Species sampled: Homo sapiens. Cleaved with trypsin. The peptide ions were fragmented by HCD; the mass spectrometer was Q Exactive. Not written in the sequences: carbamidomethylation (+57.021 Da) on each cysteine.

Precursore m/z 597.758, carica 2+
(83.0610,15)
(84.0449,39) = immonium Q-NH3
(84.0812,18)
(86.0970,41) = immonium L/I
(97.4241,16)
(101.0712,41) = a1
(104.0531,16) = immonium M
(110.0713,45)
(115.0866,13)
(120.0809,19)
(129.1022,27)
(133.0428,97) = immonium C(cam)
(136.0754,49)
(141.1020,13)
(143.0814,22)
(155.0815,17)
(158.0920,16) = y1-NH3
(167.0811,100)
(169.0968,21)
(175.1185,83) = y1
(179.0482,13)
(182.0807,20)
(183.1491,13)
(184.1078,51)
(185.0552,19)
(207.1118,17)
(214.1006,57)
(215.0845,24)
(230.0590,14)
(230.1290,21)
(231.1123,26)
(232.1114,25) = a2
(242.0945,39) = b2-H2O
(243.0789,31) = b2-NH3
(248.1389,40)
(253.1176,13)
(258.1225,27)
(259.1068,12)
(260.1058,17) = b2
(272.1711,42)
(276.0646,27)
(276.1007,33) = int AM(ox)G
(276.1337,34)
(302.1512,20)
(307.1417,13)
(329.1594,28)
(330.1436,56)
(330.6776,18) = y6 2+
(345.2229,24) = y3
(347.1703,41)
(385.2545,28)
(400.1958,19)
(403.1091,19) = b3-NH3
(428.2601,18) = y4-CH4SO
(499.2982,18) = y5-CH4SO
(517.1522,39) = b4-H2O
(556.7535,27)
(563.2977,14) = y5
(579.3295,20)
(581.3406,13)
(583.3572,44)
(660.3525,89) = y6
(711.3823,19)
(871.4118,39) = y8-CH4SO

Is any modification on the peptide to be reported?
Yes. Modification list: oxidation on M7.

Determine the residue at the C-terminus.
Arginine (R).

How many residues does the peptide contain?
It contains 10 residues.

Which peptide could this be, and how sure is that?
- QMCDPAM(ox)GLR (0.95)

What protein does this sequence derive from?
Tumor necrosis factor receptor superfamily member 14 (TNFRSF14, Q92956), residues 97 to 106.